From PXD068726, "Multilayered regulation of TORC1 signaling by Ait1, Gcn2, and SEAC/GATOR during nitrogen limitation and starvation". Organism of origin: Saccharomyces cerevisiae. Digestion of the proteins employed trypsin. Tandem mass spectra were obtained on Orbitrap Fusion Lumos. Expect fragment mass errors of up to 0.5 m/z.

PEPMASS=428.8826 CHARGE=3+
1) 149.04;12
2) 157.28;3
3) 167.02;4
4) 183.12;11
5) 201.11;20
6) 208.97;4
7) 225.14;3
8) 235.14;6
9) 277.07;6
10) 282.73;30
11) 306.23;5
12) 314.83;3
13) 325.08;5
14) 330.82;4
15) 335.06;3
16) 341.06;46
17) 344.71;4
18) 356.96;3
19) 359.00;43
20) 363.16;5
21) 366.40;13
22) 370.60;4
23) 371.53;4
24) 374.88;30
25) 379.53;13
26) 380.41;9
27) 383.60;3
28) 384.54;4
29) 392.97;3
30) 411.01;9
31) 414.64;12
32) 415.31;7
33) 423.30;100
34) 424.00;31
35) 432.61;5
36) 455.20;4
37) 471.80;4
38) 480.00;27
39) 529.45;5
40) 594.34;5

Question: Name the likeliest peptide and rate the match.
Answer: {"EVIPHRNPS[Phospho]R": 0.99}

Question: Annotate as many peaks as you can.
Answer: 341.06 is y3-H3PO4, 455.20 is y4-H3PO4, 306.23 is y5-H3PO4++, 374.88 is y6-H3PO4++, 480.00 is y8-H3PO4++, 201.11 is a2, 414.64 is y6-H2O++ or b7-H2O++, 424.00 is b7++ or y6++

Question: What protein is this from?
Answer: Uncharacterized membrane protein TOS7 (TOS7, Q08157), residues 366 to 375.

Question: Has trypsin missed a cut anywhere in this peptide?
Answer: The number of missed sites is 1: after R6.